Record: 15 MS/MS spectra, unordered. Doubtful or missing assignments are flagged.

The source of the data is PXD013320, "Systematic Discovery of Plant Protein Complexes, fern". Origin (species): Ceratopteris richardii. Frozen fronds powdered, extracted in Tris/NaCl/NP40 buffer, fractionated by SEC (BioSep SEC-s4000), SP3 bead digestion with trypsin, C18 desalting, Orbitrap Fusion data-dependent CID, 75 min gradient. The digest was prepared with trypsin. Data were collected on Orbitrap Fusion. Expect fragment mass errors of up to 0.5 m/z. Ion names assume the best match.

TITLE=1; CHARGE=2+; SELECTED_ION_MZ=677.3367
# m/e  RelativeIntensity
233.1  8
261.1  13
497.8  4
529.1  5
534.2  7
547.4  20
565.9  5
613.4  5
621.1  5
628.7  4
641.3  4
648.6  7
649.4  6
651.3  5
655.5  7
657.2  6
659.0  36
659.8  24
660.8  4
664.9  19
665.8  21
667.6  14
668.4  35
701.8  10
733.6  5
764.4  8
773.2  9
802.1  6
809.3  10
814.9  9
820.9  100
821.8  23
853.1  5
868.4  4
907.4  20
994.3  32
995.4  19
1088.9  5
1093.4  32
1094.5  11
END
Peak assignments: 907.4 = y8; 994.3 = y9; 497.8 = y9++; 1093.4 = y10; 547.4 = y10++; 261.1 = b2; 534.2 = b5; 621.1 = b6; 233.1 = a2; 668.4 = prec-H2O++; 995.4 = y9 isotope; 1094.5 = y10 isotope
Peptide call: FIVSSSDDQTVR (more likely than not)

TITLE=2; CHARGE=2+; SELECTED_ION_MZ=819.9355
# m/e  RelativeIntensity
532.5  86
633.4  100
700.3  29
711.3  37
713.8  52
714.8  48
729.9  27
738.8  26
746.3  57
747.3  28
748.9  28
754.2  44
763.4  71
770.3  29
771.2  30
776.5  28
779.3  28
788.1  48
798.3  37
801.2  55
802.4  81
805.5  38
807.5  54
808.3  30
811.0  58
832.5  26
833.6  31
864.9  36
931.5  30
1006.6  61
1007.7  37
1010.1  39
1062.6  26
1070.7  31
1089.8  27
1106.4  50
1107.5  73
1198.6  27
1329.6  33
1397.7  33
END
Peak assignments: none made
Peptide call: unknown

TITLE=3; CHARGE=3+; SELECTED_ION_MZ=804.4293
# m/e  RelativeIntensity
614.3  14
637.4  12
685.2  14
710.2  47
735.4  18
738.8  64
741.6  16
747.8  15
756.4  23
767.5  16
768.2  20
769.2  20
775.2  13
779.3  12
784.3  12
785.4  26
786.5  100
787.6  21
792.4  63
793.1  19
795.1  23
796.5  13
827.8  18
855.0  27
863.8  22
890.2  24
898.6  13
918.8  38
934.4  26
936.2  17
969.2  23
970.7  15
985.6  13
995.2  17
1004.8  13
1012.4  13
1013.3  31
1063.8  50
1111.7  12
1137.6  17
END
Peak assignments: none made
Peptide call: no reliable match

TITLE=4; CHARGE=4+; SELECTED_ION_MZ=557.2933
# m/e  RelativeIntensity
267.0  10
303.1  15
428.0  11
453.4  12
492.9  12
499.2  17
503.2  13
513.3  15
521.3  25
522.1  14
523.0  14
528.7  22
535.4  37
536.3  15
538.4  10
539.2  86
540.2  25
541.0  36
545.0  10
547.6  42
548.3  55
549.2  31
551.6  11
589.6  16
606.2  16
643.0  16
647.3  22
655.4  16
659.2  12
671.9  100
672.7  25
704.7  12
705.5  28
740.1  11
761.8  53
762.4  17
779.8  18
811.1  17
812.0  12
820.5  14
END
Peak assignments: none made
Peptide call: unknown

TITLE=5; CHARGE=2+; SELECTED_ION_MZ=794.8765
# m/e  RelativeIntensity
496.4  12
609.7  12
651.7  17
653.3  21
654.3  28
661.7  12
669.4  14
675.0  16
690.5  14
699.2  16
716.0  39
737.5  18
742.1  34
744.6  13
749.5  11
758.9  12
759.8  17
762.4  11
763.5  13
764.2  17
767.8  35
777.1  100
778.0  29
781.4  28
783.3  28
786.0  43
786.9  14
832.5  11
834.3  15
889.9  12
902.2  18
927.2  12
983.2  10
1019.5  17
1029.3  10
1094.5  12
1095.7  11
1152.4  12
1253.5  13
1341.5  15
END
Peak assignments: 777.1 = y7; 1019.5 = y9; 1253.5 = y11; 1094.5 = b10-NH3; 786.0 = prec-H2O++; 778.0 = y7 isotope
Peptide call: M[+15.9949]TSFSKNNQGLSMK (less likely)

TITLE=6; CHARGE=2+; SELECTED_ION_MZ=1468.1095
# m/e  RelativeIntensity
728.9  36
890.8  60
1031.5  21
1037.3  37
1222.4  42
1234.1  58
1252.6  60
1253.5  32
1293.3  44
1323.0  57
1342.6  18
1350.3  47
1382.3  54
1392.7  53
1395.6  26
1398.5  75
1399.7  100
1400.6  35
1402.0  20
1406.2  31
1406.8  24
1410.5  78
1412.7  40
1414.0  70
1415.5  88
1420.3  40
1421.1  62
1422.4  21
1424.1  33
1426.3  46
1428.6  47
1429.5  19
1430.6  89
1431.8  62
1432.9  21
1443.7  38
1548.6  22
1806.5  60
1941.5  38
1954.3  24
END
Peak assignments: none made
Peptide call: not identified

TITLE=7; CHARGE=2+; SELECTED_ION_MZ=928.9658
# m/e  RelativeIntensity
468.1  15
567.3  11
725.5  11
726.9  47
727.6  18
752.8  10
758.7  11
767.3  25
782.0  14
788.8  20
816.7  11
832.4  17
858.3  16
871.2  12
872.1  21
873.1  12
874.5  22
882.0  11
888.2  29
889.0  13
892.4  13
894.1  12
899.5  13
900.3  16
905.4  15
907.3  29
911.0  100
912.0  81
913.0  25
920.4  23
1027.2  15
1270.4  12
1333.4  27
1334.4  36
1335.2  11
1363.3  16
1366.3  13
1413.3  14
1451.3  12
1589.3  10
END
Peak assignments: none made
Peptide call: unknown

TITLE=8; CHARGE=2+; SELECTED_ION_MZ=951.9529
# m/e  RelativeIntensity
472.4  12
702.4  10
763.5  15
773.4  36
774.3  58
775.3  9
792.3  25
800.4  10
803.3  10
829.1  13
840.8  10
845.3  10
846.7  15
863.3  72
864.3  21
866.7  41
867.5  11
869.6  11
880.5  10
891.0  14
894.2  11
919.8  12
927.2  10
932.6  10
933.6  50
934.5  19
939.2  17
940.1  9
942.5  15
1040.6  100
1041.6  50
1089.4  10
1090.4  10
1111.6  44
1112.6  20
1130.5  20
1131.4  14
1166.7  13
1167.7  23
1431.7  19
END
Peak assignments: none made
Peptide call: no peptide assigned

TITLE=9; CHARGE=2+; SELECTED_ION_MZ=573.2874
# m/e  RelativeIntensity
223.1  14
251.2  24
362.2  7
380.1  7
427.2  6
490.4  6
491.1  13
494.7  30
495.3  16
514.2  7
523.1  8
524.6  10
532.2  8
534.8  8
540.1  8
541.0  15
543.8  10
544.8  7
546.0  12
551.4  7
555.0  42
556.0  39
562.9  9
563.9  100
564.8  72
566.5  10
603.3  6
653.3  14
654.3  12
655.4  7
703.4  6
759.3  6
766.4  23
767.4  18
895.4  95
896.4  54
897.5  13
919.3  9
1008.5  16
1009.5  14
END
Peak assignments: 603.3 = y6; 766.4 = y7; 895.4 = y8; 1008.5 = y9; 251.2 = b2; 380.1 = b3; 427.2 = y4-H2O; 362.2 = b3-H2O; 223.1 = a2; 563.9 = prec-H2O++; 896.4 = y8 isotope
Peptide call: HIEYSANGVR (more likely than not)

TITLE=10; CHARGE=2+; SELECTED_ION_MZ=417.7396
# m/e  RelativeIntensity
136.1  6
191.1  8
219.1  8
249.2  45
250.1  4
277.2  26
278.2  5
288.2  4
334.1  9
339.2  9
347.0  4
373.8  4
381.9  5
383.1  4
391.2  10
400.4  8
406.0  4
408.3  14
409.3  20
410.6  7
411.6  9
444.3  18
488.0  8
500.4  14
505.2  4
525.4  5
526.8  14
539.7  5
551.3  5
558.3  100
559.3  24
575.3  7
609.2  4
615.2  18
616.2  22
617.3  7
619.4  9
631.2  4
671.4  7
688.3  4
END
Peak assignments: 444.3 = y4; 558.3 = y5; 277.2 = b2; 391.2 = b3; 575.3 = b5; 688.3 = b6; 249.2 = a2; 559.3 = y5 isotope
Peptide call: YLNPSLK (highly likely)
Source protein: Peroxidase (KP509_32G049200, A0A8T2QVE6)

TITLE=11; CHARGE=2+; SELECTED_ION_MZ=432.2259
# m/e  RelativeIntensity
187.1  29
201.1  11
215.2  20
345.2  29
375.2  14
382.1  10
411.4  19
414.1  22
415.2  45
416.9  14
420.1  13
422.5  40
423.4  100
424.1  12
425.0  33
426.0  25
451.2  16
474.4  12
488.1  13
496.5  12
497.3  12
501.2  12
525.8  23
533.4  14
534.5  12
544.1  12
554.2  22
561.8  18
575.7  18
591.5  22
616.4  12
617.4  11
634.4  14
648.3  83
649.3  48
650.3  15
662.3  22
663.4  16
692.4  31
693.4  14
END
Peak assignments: none made
Peptide call: unidentified

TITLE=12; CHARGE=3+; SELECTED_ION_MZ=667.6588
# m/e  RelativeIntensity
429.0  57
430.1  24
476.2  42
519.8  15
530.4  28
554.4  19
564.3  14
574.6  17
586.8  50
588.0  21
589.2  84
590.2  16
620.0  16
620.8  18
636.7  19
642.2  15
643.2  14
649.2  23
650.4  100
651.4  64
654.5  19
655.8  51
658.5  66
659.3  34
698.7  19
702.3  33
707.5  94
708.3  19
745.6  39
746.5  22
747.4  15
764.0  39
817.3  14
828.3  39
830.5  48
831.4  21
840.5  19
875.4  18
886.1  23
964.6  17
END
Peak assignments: 745.6 = y6; 817.3 = b8; 964.6 = b9; 564.3 = b10++; 875.4 = b15-H2O++
Peptide call: LFTAEIAAFYEGYYQSK (less likely) / DSHELTEENMNLISQLK (less likely)

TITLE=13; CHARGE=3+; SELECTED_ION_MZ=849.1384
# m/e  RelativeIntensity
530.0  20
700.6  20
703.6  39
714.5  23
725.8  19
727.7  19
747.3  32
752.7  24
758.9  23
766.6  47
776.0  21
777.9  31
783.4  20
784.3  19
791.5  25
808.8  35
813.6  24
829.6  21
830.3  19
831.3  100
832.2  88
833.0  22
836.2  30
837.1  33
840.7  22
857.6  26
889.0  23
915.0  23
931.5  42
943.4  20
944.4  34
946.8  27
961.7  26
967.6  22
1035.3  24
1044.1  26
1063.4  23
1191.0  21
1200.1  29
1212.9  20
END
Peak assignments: none made
Peptide call: not identified

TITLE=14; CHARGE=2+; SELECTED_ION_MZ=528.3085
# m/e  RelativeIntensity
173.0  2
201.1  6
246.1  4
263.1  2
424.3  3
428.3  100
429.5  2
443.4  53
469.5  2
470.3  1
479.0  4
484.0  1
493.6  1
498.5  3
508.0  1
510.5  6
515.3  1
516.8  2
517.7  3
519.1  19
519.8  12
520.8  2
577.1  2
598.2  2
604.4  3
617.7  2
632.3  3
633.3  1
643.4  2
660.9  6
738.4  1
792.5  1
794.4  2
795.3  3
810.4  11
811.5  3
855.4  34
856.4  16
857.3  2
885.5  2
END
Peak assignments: 246.1 = y2; 855.4 = y8; 428.3 = y8++; 479.0 = y9++; 201.1 = b2; 810.4 = b8; 173.0 = a2; 519.1 = prec-H2O++; 811.5 = b8 isotope; 856.4 = y8 isotope
Peptide call: VTPDGQVIKV (highly likely)
Source protein: GRase (KP509_22G081700, A0A8T2SA43)

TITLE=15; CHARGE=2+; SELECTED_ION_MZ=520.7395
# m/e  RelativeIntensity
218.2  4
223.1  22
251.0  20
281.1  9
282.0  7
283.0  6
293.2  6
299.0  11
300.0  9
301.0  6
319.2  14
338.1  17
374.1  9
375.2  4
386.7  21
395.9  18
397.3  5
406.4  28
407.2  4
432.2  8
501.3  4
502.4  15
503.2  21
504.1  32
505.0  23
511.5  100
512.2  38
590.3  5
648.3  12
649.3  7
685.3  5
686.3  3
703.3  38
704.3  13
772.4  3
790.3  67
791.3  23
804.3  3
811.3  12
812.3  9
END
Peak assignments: 703.3 = y6; 790.3 = y7; 395.9 = y7++; 251.0 = b2; 338.1 = b3; 685.3 = y6-H2O; 772.4 = y7-H2O; 223.1 = a2; 511.5 = prec-H2O++; 704.3 = y6 isotope; 791.3 = y7 isotope
Peptide call: SYSPMDNVK (less likely)